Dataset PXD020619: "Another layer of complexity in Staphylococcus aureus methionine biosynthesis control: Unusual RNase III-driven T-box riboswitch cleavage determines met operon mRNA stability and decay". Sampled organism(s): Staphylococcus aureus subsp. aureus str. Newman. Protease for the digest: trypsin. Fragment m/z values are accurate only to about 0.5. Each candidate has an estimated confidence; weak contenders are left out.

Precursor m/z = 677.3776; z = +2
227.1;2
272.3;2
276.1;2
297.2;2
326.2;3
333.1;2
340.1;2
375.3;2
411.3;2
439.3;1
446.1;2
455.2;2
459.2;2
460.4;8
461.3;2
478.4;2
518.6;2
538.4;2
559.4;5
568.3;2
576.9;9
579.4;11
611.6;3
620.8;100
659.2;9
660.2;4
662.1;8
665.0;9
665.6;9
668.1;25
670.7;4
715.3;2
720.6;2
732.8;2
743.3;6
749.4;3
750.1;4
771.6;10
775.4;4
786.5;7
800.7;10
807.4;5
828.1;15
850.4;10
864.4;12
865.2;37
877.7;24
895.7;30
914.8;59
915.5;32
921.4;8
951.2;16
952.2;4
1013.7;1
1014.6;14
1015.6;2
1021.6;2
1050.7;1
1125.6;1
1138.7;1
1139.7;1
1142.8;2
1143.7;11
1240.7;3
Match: IPEVENLVYAAK[Label:13C(6)15N(2)] (confidence 0.99)
Mods: a heavy SILAC label on K12; Calculated monoisotopic mass: 1352.7431 Da; Bond coverage: 8 of 11; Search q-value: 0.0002; Source protein: Uncharacterized protein (NWMN_0387, A0A0H3K6Z2); Position in protein: 83-94; Protein's organism: Staphylococcus aureus; Neutral mass: 1352.741 Da; Order taken from the database: N6-L7, A10-K12
Assignments:
227.1;2 "unknown"
272.3;2 "unknown"
276.1;2 "unknown"
297.2;2 "y3"
326.2;3 "unknown"
333.1;2 "unknown"
340.1;2 "b3"
375.3;2 "unknown"
411.3;2 "unknown"
439.3;1 "b4"
446.1;2 "unknown"
455.2;2 "unknown"
459.2;2 "unknown"
460.4;8 "y4"
461.3;2 "y4 iso1"
478.4;2 "unknown"
518.6;2 "unknown"
538.4;2 "unknown"
559.4;5 "y5"
568.3;2 "b5"
576.9;9 "unknown"
579.4;11 "unknown"
611.6;3 "unknown"
620.8;100 "y11(2+)"
659.2;9 "unknown"
660.2;4 "unknown"
662.1;8 "unknown"
665.0;9 "unknown"
665.6;9 "unknown"
668.1;25 "unknown"
670.7;4 "unknown"
715.3;2 "unknown"
720.6;2 "unknown"
732.8;2 "unknown"
743.3;6 "unknown"
749.4;3 "unknown"
750.1;4 "unknown"
771.6;10 "unknown"
775.4;4 "unknown"
786.5;7 "y7"
800.7;10 "unknown"
807.4;5 "unknown"
828.1;15 "unknown"
850.4;10 "unknown"
864.4;12 "unknown"
865.2;37 "unknown"
877.7;24 "unknown"
895.7;30 "unknown"
914.8;59 "unknown"
915.5;32 "y8"
921.4;8 "unknown"
951.2;16 "unknown"
952.2;4 "unknown"
1013.7;1 "unknown"
1014.6;14 "y9"
1015.6;2 "y9 iso1"
1021.6;2 "unknown"
1050.7;1 "unknown"
1125.6;1 "y10-H2O"
1138.7;1 "unknown"
1139.7;1 "unknown"
1142.8;2 "unknown"
1143.7;11 "y10"
1240.7;3 "y11"